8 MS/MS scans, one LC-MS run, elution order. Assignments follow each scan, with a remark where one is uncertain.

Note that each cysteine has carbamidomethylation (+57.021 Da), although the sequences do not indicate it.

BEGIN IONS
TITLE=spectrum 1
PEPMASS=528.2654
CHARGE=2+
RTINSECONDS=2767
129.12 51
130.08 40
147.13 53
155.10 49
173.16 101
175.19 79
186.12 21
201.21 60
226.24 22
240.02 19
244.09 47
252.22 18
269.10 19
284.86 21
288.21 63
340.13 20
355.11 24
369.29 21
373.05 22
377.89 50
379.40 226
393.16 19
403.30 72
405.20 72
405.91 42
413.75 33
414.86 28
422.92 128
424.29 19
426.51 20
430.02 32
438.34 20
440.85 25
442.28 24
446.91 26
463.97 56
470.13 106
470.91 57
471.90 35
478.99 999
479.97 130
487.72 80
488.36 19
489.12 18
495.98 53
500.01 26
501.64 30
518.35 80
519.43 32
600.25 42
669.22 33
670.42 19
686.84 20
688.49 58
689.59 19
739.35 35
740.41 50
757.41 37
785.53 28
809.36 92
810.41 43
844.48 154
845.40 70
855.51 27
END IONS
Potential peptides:
1. ISS(+79.97)GIDAGKK: secure
Monoisotopic mass: 1054.5060 Da; Precursor mass error: +9.7 ppm; Protein: Nucleolar protein NET1 (NET1, P47035); Residues: 257-266
Annotated peaks: 147.13 -> y1, 403.30 -> y4, 518.35 -> y5, 688.49 -> y7, 855.51 -> y8, 201.21 -> b2, 129.12 -> y1-H2O, 757.41 -> y8-H3PO4, 379.40 -> y8-H3PO4++, 844.48 -> y9-H3PO4, 422.92 -> y9-H3PO4++, 173.16 -> a2, 340.13 -> a3, 478.99 -> prec-H3PO4++, 689.59 -> y7 isotope, 845.40 -> y9-H3PO4 isotope

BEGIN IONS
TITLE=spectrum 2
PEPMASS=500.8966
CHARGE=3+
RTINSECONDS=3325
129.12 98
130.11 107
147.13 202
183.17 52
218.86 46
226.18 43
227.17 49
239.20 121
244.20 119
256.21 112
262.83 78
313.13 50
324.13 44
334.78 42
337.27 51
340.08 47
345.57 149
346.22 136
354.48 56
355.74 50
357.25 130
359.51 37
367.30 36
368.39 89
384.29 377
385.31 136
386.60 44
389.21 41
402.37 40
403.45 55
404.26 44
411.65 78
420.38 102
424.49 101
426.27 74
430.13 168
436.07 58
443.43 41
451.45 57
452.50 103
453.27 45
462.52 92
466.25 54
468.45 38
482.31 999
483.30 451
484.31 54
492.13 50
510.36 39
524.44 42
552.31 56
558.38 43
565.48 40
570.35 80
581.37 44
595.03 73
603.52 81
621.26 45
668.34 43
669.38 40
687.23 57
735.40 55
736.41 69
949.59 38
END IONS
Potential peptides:
1. VRQPAS(+79.97)NSGS(+79.97)PIK: probable
2. VRQPAS(+79.97)NSGS(+79.97)IPK: outside chance
The order of two neighbouring residues is in doubt.
Monoisotopic mass: 1499.6535 Da; Precursor mass error: +9.6 ppm; Protein: DNA replication licensing factor MCM3 (MCM3, P24279); Residues: 772-784
Annotated peaks (top candidate): 147.13 -> y1, 357.25 -> y3, 581.37 -> y5, 668.34 -> y6, 334.78 -> y6++, 256.21 -> b2, 384.29 -> b3, 552.31 -> b5, 130.11 -> y1-NH3, 570.35 -> y6-H3PO4, 510.36 -> y10-H3PO4++, 239.20 -> b2-NH3, 735.40 -> b7-H3PO4, 368.39 -> b7-H3PO4++, 411.65 -> b8-H3PO4++, 385.31 -> b3 isotope

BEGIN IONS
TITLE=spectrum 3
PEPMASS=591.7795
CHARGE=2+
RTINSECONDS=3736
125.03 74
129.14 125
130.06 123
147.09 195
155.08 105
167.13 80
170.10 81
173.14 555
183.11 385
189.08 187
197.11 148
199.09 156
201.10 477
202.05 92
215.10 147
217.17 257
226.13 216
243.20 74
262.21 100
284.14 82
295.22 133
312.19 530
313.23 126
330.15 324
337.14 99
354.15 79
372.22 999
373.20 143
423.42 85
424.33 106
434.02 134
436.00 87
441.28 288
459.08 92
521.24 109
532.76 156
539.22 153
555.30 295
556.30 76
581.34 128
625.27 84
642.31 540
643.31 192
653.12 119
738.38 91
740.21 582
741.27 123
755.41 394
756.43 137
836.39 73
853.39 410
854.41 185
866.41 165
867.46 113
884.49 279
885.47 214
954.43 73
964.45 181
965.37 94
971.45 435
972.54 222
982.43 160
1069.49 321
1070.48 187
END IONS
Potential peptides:
1. LSELSNS(+79.97)PQK: secure
Monoisotopic mass: 1181.5329 Da; Precursor mass error: +9.7 ppm; Protein: SNF1-activating kinase 1 (SAK1, P38990); Residues: 960-969
Annotated peaks: 147.09 -> y1, 372.22 -> y3, 539.22 -> y4, 653.12 -> y5, 740.21 -> y6, 853.39 -> y7, 982.43 -> y8, 1069.49 -> y9, 201.10 -> b2, 330.15 -> b3, 354.15 -> y3-H2O, 441.28 -> y4-H3PO4, 521.24 -> y4-H2O, 555.30 -> y5-H3PO4, 642.31 -> y6-H3PO4, 755.41 -> y7-H3PO4, 836.39 -> y7-NH3, 884.49 -> y8-H3PO4, 964.45 -> y8-H2O, 971.45 -> y9-H3PO4, 183.11 -> b2-H2O, 312.19 -> b3-H2O, 173.14 -> a2, 373.20 -> y3 isotope, 556.30 -> y5-H3PO4 isotope, 643.31 -> y6-H3PO4 isotope, 741.27 -> y6 isotope, 756.43 -> y7-H3PO4 isotope, 854.41 -> y7 isotope, 972.54 -> y9-H3PO4 isotope, 1070.48 -> y9 isotope

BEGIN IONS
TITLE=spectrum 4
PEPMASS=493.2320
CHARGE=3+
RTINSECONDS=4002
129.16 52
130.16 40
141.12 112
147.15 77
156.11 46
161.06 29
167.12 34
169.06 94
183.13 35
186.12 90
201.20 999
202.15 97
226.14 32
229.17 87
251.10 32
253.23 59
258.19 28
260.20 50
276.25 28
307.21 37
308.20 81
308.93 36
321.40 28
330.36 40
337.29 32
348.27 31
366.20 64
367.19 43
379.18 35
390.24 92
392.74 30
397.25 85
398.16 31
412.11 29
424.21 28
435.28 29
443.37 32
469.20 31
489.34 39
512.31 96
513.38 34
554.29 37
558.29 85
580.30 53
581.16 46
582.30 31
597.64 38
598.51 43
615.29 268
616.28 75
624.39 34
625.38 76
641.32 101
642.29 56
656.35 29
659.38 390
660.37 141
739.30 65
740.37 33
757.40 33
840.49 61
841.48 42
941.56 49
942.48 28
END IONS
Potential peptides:
1. ANSS(+79.97)PTTNIDHLK: probable
2. ANS(+79.97)SPTTNIDHLK: outside chance
The peaks do not settle the modification site.
Monoisotopic mass: 1476.6610 Da; Precursor mass error: +8.9 ppm; Protein: Vacuolar protein sorting-associated protein 27 (VPS27, P40343); Residues: 492-504
Annotated peaks (top candidate): 147.15 -> y1, 260.20 -> y2, 397.25 -> y3, 512.31 -> y4, 625.38 -> y5, 840.49 -> y7, 941.56 -> y8, 186.12 -> b2, 739.30 -> b7, 129.16 -> y1-H2O, 554.29 -> y10-H3PO4++, 169.06 -> b2-NH3, 641.32 -> b7-H3PO4, 398.16 -> y3 isotope, 513.38 -> y4 isotope, 740.37 -> b7 isotope, 841.48 -> y7 isotope, 942.48 -> y8 isotope

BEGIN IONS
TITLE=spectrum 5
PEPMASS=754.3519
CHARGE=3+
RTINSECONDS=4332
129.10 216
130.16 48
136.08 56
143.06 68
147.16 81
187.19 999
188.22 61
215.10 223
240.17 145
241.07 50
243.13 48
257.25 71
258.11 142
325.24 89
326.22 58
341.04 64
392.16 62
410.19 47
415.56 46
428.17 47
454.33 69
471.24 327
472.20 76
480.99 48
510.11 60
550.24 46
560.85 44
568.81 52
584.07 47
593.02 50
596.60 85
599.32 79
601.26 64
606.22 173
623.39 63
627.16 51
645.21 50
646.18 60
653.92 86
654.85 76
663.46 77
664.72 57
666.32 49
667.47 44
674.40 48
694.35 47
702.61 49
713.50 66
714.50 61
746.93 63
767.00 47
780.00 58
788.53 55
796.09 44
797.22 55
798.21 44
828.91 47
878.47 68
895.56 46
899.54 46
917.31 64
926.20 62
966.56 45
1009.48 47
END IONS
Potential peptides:
1. TIEQTS(+79.97)VNSNNS(+79.97)INKPVQK: uncertain
2. TIEQTSVNS(+79.97)NNS(+79.97)INKPVQK: outside chance
3. TIEQT(+79.97)SVNSNNS(+79.97)INKPVQK: outside chance
4. TIEQTS(+79.97)VNS(+79.97)NNSINKPVQK: outside chance
The peaks do not settle the modification site.
Protein: Serine/threonine protein kinase KIN1 (KIN1, P13185); Residues: 652-670
Annotated peaks (top candidate): 147.16 -> y1, 471.24 -> y4, 599.32 -> y5, 713.50 -> y6, 215.10 -> b2, 129.10 -> y1-H2O, 258.11 -> y2-NH3, 606.22 -> y11-H3PO4++, 187.19 -> a2

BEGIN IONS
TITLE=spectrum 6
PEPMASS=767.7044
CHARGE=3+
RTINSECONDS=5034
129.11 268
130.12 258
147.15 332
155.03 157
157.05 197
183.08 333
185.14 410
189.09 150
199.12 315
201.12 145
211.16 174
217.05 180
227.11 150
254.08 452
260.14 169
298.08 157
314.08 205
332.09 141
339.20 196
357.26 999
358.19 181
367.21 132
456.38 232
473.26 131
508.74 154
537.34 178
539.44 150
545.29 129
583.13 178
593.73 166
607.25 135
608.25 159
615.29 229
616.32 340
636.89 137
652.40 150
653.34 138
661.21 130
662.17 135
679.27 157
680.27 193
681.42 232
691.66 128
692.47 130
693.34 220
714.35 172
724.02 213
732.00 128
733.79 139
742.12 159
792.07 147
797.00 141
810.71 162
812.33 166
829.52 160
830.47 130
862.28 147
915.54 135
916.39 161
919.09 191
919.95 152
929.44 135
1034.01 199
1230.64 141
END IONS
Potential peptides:
1. SPS(+79.97)IDTSSSESNSLHHVVPIK: favoured
2. S(+79.97)PSIDTSSSESNSLHHVVPIK: outside chance
3. SPSIDT(+79.97)SSSESNSLHHVVPIK: outside chance
4. SPSIDTS(+79.97)SSESNSLHHVVPIK: outside chance
The peaks do not settle the modification site.
Annotated peaks (top candidate): 147.15 -> y1, 260.14 -> y2, 357.26 -> y3, 456.38 -> y4, 692.47 -> y6, 829.52 -> y7, 1230.64 -> y11, 724.02 -> y13++, 919.09 -> y17++, 185.14 -> b2, 636.89 -> b12++, 129.11 -> y1-H2O, 254.08 -> b3-H3PO4, 367.21 -> b4-H3PO4, 157.05 -> a2, 616.32 -> y11++ or b17+++, 680.27 -> b13++ or y12++, 681.42 -> b6 or b19+++, 358.19 -> y3 isotope

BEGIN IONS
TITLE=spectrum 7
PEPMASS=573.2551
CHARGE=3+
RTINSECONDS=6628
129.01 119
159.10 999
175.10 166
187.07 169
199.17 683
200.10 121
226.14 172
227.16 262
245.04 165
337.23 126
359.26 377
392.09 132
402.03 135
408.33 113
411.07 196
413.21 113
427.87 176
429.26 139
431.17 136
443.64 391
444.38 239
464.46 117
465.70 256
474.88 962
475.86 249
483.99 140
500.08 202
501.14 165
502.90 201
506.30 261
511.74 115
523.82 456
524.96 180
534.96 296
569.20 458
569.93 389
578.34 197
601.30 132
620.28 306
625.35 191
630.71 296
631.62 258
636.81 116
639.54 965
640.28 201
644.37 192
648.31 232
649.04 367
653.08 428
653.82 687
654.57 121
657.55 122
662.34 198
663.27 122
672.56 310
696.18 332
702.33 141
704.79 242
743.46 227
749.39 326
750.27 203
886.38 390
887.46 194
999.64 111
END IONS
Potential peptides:
1. ILS(+79.97)ASS(+79.97)IHENFPSR: uncertain
2. ILS(+79.97)AS(+79.97)SIHENFPSR: outside chance
3. ILSAS(+79.97)S(+79.97)IHENFPSR: outside chance
The peaks do not settle the modification site.
Protein: Protein NSG2 (NSG2, P53898); Residues: 88-101
Annotated peaks (top candidate): 175.10 -> y1, 359.26 -> y3, 506.30 -> y4, 620.28 -> y5, 749.39 -> y6, 886.38 -> y7, 443.64 -> y7++, 999.64 -> y8, 227.16 -> b2, 534.96 -> y9-H3PO4++, 578.34 -> y10-H3PO4++, 199.17 -> a2, 750.27 -> y6 isotope, 887.46 -> y7 isotope

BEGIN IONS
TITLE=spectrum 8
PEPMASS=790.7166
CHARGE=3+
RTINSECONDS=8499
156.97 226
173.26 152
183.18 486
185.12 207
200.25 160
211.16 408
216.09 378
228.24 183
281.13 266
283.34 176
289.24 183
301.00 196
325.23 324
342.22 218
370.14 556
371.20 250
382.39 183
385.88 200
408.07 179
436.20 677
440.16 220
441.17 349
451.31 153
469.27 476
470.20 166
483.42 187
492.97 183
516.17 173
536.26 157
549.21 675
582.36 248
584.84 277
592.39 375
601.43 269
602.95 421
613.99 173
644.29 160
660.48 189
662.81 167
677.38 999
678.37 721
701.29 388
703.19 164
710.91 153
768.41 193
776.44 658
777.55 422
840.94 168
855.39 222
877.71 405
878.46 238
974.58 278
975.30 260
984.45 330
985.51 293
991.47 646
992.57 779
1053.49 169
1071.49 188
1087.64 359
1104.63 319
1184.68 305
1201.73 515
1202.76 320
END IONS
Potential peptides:
1. SPNAVYS(+79.97)PGESPLNTVQLFNR: favoured
2. SPNAVYSPGES(+79.97)PLNTVQLFNR: outside chance
The peaks do not settle the modification site.
Protein: MAP kinase kinase kinase SSK2 (SSK2, P53599); Residues: 68-88
Annotated peaks (top candidate): 289.24 -> y2, 436.20 -> y3, 549.21 -> y4, 677.38 -> y5, 776.44 -> y6, 991.47 -> y8, 1104.63 -> y9, 1201.73 -> y10, 601.43 -> y10++, 185.12 -> b2, 370.14 -> b4, 469.27 -> b5, 974.58 -> y8-NH3, 1087.64 -> y9-NH3, 281.13 -> b3-H2O, 451.31 -> b5-H2O, 701.29 -> b7-H3PO4, 855.39 -> b9-H3PO4, 984.45 -> b10-H3PO4, 492.97 -> b10-H3PO4++, 1071.49 -> b11-H3PO4, 536.26 -> b11-H3PO4++, 584.84 -> b12-H3PO4++, 342.22 -> a4, 470.20 -> b5 isotope, 777.55 -> y6 isotope, 1202.76 -> y10 isotope

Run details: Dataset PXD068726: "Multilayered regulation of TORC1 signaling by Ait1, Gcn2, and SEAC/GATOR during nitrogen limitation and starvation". The sample is from Saccharomyces cerevisiae. The study examines how the TORC1 regulators Ait1, Gcn2 and SEAC/GATOR tune TORC1 signalling in budding yeast as cells shift from glutamine to proline medium and then to complete nitrogen starvation. Phosphoproteomics, with total protein measured from the enrichment flow-through, is compared across mutant strains and nitrogen conditions. Proteins reduced/alkylated (TCEP, iodoacetamide), digested with LysC then trypsin, C18 desalted, phosphopeptides enriched with Ti(IV)-IMAC (flow-through kept for total protein); label-free LC-MS/MS on Orbitrap Fusion Lumos. Proteins were proteolysed with trypsin. Analysis was carried out on Orbitrap Fusion Lumos. Fragment masses are of low resolution, good to about 0.5 m/z.